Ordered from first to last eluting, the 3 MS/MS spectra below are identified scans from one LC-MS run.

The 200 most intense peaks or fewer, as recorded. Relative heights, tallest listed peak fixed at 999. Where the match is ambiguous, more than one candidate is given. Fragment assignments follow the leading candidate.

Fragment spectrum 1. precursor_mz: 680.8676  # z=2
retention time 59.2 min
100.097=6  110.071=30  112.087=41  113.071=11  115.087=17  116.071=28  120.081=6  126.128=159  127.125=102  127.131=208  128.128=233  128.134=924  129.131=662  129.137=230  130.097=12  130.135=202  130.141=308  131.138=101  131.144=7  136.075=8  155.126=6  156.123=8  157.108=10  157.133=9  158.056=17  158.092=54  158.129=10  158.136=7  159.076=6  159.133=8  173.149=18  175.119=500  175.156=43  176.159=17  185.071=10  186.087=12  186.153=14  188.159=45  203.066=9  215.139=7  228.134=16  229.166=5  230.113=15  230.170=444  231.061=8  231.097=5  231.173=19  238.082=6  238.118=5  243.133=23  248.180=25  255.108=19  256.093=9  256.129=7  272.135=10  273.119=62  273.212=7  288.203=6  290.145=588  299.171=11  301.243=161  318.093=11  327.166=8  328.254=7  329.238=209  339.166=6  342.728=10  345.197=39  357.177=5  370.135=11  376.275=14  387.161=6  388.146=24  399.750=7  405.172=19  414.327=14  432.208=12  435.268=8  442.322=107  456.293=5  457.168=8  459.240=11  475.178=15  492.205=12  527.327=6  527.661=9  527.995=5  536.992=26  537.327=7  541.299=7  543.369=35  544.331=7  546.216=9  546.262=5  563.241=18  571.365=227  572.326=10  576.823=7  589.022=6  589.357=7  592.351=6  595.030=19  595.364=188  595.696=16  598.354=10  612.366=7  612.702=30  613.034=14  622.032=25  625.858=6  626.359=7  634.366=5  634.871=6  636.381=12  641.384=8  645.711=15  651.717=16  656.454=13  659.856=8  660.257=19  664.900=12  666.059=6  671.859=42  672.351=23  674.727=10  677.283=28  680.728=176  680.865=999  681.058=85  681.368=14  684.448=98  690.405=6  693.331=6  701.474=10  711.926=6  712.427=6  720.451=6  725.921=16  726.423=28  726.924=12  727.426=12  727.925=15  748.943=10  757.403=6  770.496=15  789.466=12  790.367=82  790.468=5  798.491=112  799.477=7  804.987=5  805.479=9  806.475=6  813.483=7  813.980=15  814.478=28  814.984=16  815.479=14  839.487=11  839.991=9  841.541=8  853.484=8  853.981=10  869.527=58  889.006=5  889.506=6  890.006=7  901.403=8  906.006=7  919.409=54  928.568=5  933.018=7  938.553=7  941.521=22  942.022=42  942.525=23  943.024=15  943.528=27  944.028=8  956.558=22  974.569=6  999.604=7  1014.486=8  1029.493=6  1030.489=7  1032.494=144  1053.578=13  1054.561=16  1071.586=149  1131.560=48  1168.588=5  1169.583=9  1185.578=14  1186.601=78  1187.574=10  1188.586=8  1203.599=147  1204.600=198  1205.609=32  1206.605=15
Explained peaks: 175.119 y1+ +R, 290.145 y2+ +D, 405.172 y3+ +D, 492.205 y4+ +S, 563.241 y5+ +A, 677.283 y6+ +N, 790.367 y7+ +L, 919.409 y8+ +E, 1032.494 y9+ +L, 329.238 b1+ +(tmt)-V, 442.322 b2+ +L, 571.365 b3+ +E, 684.448 b4+ +L, 798.491 b5+ +N, 869.527 b6+ +A, 956.558 b7+ +S, 1071.586 b8+ +D, 157.108 y1-H2O+, 158.092 y1-NH3+, 272.135 y2-H2O+, 273.119 y2-NH3+, 387.161 y3-H2O+, 388.146 y3-NH3+, 475.178 y4-NH3+, 546.216 y5-NH3+, 660.257 y6-NH3+, 901.403 y8-H2O+, 1014.486 y9-H2O+, 938.553 b7-H2O+, 1053.578 b8-H2O+, 1054.561 b8-NH3+, 1169.583 b9-NH3+, 301.243 a1+, 414.327 a2+, 543.369 a3+, 656.454 a4+, 770.496 a5+, 928.568 a7+, 671.859 precursor-H2O++, 672.351 precursor-NH3++, 680.865 precursor++, 159.076 int. AS, 186.087 int. NA, 203.066 int. SD, 215.139 int. LE-CO, 228.134 int. LN, 231.061 int. DD, 243.133 int. LE, 299.171 int. LNA, 318.093 int. SDD, 339.166 int. ELN-H2O, 357.177 int. ELN, 112.087 R-NH3 immonium, 230.170 tag ion, 126.128 tag reporter, 127.125 tag reporter, 127.131 tag reporter, 128.128 tag reporter, 128.134 tag reporter, 129.131 tag reporter, 129.137 tag reporter, 130.135 tag reporter, 130.141 tag reporter, 131.138 tag reporter, 131.144 tag reporter, 231.173 tag ion isotope, 681.368 precursor++ isotope
Possible sequences:
  (tmt)-VLELNASDDR (confident, 99%)
Intensity explained: 76%
Observed mass: 1359.721 Da

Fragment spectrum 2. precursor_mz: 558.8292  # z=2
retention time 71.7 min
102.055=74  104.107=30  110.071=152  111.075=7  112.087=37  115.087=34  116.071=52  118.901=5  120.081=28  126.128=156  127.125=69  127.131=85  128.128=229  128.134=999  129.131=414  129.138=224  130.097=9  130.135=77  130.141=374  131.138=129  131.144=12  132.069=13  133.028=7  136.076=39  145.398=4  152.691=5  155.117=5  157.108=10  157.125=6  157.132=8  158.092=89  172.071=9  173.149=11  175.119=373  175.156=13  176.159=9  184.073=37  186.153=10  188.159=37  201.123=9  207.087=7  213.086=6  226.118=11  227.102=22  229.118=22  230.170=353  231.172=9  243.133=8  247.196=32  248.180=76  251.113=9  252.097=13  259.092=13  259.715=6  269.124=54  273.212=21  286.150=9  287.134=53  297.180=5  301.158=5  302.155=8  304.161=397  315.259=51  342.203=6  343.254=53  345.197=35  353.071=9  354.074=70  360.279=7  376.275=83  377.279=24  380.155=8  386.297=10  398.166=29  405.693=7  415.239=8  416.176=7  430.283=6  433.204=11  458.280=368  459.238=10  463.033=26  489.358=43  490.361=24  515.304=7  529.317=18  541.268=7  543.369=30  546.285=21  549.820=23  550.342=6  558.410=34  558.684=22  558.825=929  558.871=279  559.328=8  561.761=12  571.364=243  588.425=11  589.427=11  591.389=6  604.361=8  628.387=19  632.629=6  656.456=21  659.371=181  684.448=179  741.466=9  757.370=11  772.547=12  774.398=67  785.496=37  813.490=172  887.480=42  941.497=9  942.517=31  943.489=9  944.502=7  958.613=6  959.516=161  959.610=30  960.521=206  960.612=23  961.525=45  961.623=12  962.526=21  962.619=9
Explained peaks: 175.119 y1+ +R, 304.161 y2+ +E, 433.204 y3+ +E, 546.285 y4+ +I, 659.371 y5+ +I, 774.398 y6+ +D, 343.254 b1+ +(tmt)-L, 458.280 b2+ +D, 571.364 b3+ +I, 684.448 b4+ +I, 813.490 b5+ +E, 157.108 y1-H2O+, 158.092 y1-NH3+, 286.150 y2-H2O+, 287.134 y2-NH3+, 416.176 y3-NH3+, 757.370 y6-NH3+, 315.259 a1+, 430.283 a2+, 543.369 a3+, 656.456 a4+, 785.496 a5+, 549.820 precursor-H2O++, 558.825 precursor++, 201.123 int. DI-CO, 229.118 int. DI, 243.133 int. IE, 259.092 int. EE, 342.203 int. DII, 102.055 E immonium, 112.087 R-NH3 immonium, 230.170 tag ion, 126.128 tag reporter, 127.125 tag reporter, 127.131 tag reporter, 128.128 tag reporter, 128.134 tag reporter, 129.131 tag reporter, 129.138 tag reporter, 130.135 tag reporter, 130.141 tag reporter, 131.138 tag reporter, 131.144 tag reporter, 231.172 tag ion isotope, 559.328 precursor++ isotope
Possible sequences:
  (tmt)-LDIIEER (confident, 98%)
Intensity explained: 75%
Protein's organism: Plasmodium falciparum
Observed mass: 1115.644 Da

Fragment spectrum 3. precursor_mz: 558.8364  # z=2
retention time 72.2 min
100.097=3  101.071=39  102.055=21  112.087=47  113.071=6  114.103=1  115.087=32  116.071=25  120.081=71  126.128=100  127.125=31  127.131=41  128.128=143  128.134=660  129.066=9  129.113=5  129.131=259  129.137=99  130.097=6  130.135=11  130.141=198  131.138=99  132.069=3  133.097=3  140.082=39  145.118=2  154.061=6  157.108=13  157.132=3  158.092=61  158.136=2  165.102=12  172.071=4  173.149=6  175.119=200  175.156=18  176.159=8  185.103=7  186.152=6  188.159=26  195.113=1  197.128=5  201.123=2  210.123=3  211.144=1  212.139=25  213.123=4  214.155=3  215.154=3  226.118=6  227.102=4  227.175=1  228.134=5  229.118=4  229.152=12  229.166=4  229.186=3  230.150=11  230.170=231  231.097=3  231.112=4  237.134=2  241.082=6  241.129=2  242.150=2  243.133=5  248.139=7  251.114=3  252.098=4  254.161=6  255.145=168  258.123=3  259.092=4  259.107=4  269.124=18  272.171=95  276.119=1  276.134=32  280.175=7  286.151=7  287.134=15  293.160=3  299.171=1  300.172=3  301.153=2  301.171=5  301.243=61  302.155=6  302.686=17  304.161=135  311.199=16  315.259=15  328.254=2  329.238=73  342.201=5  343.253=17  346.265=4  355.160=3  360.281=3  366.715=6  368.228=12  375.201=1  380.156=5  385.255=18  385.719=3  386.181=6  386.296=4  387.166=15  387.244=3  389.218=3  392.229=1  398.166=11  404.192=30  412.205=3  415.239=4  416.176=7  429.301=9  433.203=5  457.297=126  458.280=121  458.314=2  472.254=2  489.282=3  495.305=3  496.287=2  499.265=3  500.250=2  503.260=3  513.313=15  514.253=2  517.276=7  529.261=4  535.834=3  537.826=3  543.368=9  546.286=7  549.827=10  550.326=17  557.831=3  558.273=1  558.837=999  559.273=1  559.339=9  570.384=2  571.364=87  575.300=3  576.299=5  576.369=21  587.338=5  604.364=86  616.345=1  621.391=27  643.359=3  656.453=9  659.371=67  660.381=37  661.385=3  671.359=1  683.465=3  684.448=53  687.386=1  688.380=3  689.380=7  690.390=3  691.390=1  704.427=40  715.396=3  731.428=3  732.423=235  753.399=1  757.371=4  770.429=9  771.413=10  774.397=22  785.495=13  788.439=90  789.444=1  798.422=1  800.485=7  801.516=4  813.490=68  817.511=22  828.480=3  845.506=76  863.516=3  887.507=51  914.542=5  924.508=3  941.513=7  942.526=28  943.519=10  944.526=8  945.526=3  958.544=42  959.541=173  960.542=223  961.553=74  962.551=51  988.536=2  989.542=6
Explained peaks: 175.119 y1+ +R, 272.171 y2+ +P, 385.255 y3+ +I, 513.313 y4+ +Q, 788.439 y6+ +QF, 329.238 b1+ +(tmt)-V, 457.297 b2+ +Q, 604.364 b3+ +F, 732.423 b4+ +Q, 845.506 b5+ +I, 157.108 y1-H2O+, 158.092 y1-NH3+, 254.161 y2-H2O+, 255.145 y2-NH3+, 368.228 y3-NH3+, 495.305 y4-H2O+, 496.287 y4-NH3+, 643.359 y5-NH3+, 771.413 y6-NH3+, 587.338 b3-NH3+, 715.396 b4-NH3+, 828.480 b5-NH3+, 301.243 a1+, 429.301 a2+, 576.369 a3+, 704.427 a4+, 817.511 a5+, 550.326 precursor-NH3++, 558.837 precursor++, 211.144 int. IP, 214.155 int. QI-CO, 242.150 int. QI, 248.139 int. QF-CO, 276.134 int. QF, 389.218 int. FQI, 404.192 int. QFQ, 517.276 int. QFQI, 101.071 Q immonium, 112.087 R-NH3 immonium, 120.081 F immonium, 129.113 R immonium, 230.170 tag ion, 126.128 tag reporter, 127.125 tag reporter, 127.131 tag reporter, 128.128 tag reporter, 128.134 tag reporter, 129.131 tag reporter, 129.137 tag reporter, 130.135 tag reporter, 130.141 tag reporter, 131.138 tag reporter, 559.339 precursor++ isotope, 789.444 y6+ isotope
Possible sequences:
  (tmt)-VQFQIPR (probable, 90%)
Intensity explained: 69%
Protein's organism: Plasmodium falciparum
Observed mass: 1115.658 Da

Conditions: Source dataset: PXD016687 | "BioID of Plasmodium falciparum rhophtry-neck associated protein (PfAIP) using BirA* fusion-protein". The sample was obtained from Plasmodium falciparum. The study characterises the rhoptry protein ARO and its interacting protein AIP in Plasmodium falciparum and their role in red blood cell invasion. Proximity biotinylation (DiQ-BioID) was used: parasites expressing PfAIP-2xFKBP-GFP and a mCherry-FRB-BirA* ligase were split into rapalog-treated and untreated cultures, biotinylated proteins were enriched and compared by TMT labelling. Conditions of this sample: material: schizont-infected erythrocytes; genotype: PfAIP-2xFKBP-GFP with mCherry-FRB-BirA* ligase; extract: streptavidin enrichment of biotinylated proteins; method: TMT labelling, nanoLC-MS/MS Q Exactive Plus, positive DDA; mixed samples: rapalog-treated and untreated. The digestion used trypsin.